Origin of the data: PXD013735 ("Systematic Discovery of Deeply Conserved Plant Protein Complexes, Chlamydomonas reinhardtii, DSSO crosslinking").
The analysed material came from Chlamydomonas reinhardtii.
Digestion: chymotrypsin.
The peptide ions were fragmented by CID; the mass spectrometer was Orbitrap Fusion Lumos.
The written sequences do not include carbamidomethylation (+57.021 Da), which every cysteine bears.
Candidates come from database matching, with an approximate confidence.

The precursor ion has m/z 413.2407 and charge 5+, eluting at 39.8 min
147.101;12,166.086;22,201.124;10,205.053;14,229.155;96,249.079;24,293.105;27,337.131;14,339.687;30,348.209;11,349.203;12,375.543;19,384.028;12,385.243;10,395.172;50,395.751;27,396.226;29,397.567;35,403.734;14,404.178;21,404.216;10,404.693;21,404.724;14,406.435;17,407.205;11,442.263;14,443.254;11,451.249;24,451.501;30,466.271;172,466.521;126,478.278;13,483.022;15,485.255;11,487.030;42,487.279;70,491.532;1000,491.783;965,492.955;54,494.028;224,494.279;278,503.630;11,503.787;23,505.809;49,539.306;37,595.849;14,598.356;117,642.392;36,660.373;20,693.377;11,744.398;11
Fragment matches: 166.086: y(1) | 478.278: y(4) | 395.751: y(7)++ | 503.787: y(9)++ | 539.306: y(10)++ | 595.849: y(11)++ | 397.567: y(11)+++ | 492.955: y(14)+++ | 201.124: b(2) | 744.398: b(7)
Best hit: VTRTQGTKIASEALKGRVF [0.90]
Modified residues: none
Cleavages seen: 9 of 18
Protein match: Small ribosomal subunit protein eS1 (CHLREDRAFT_168484, A8HS48)
Protein positions: 48-66
Organism: Chlamydomonas reinhardtii
Order taken from the database: V1-T2, R3-Q5, G6-T7, S11-E12, A13-K15, G16-V18